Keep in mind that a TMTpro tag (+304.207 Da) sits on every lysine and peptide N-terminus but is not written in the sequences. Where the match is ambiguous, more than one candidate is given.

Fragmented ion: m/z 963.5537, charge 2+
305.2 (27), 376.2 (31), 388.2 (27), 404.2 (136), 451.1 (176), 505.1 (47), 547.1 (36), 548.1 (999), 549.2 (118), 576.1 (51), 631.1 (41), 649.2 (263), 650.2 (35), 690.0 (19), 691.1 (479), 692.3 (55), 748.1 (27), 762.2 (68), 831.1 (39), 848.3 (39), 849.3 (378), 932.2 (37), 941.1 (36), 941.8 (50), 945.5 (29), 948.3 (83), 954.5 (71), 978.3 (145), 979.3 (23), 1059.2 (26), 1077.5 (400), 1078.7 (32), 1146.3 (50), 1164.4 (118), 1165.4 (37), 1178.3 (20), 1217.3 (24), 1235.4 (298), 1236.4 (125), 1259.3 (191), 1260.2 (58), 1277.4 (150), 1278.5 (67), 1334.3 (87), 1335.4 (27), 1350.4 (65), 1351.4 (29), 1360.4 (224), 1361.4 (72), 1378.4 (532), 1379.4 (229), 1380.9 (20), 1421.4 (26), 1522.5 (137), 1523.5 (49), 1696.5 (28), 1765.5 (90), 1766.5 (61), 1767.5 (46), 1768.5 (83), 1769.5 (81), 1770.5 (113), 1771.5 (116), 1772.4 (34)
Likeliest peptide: VTADGTEVSLTPK - 99%
Chemical formula: C72[13C]14H146N16[15N]4O28
Share of listed intensity explained: 77%
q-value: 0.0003
Fragment ions:
305.2 27 n/a
376.2 31 a1
388.2 27 n/a
404.2 136 b1
451.1 176 y1
505.1 47 b2
547.1 36 n/a
548.1 999 y2 or a3
549.2 118 n/a
576.1 51 b3
631.1 41 y3-H2O
649.2 263 y3
650.2 35 y3 isotope
690.0 19 n/a
691.1 479 b4
692.3 55 b4 isotope
748.1 27 b5
762.2 68 y4
831.1 39 b6-H2O
848.3 39 n/a
849.3 378 y5
932.2 37 n/a
941.1 36 n/a
941.8 50 n/a
945.5 29 n/a
948.3 83 y6
954.5 71 prec-H2O^2+
978.3 145 b7
979.3 23 b7 isotope
1059.2 26 n/a
1077.5 400 y7
1078.7 32 n/a
1146.3 50 b9-H2O
1164.4 118 b9
1165.4 37 b9 isotope
1178.3 20 n/a
1217.3 24 n/a
1235.4 298 y9
1236.4 125 y9 isotope
1259.3 191 n/a
1260.2 58 n/a
1277.4 150 b10
1278.5 67 b10 isotope
1334.3 87 n/a
1335.4 27 n/a
1350.4 65 n/a
1351.4 29 n/a
1360.4 224 b11-H2O
1361.4 72 b11-H2O isotope
1378.4 532 b11
1379.4 229 b11 isotope
1380.9 20 n/a
1421.4 26 y11
1522.5 137 y12
1523.5 49 y12 isotope
1696.5 28 n/a
1765.5 90 n/a
1766.5 61 n/a
1767.5 46 n/a
1768.5 83 n/a
1769.5 81 n/a
1770.5 113 n/a
1771.5 116 n/a
1772.4 34 n/a

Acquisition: The sample was obtained from Bacillus phage SPO1. Sample conditions: material: phage-infected cell lysate; extract: soluble protein after heat treatment (PISA); multiplexed conditions: buffer control, 3′3′-cGAMP 200 µM, 3′3′-cGG 200 µM; heat gradient 48–58 °C. The sample was digested using trypsin. The fragmentation method was CID, and the measurements were made on Orbitrap Eclipse. Expect fragment mass errors of up to 0.5 m/z.